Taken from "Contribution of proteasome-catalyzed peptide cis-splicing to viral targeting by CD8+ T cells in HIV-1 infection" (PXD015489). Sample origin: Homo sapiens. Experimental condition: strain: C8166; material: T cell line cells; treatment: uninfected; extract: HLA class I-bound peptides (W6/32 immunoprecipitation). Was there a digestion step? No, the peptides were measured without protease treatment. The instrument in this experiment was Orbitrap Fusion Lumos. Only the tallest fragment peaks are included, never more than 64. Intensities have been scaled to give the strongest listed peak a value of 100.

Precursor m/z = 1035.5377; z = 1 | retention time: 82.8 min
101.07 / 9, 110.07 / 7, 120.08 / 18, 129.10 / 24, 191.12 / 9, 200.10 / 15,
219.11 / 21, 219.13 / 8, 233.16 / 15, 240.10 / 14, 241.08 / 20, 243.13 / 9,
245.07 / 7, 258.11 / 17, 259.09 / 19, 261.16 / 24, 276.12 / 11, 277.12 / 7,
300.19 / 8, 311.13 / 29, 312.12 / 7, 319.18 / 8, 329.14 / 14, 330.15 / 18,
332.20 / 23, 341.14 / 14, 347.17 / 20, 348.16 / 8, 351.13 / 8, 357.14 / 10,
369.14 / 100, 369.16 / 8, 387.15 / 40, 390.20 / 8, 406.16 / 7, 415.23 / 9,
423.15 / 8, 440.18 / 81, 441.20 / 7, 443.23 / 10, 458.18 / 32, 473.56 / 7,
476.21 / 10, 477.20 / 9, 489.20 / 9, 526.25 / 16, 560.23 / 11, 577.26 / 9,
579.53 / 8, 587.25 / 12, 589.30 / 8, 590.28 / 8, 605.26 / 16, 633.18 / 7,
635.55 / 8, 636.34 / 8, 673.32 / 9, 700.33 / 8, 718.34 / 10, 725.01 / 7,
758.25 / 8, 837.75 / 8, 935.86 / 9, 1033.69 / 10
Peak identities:
101.07	imm Q
120.08	imm F
219.13	y2
259.09	b2
300.19	y3-H2O
311.13	internal EQA-H2O
329.14	internal EQA
332.20	internal AFL
347.17	internal QAF
387.15	b3
440.18	b4-H2O
458.18	b4
476.21	internal EQAF
577.26	a5
587.25	b5-H2O
605.26	b5
700.33	b6-H2O
718.34	b6
Peptide call: EEQAFLVSL
Probability: 0.99
Elemental formula: C47H74N10O16; Calculated monoisotopic mass: 1034.5284 Da; Precursor error: +1.9 ppm; Explained intensity: 39%; Backbone bonds with an ion: 6 of 8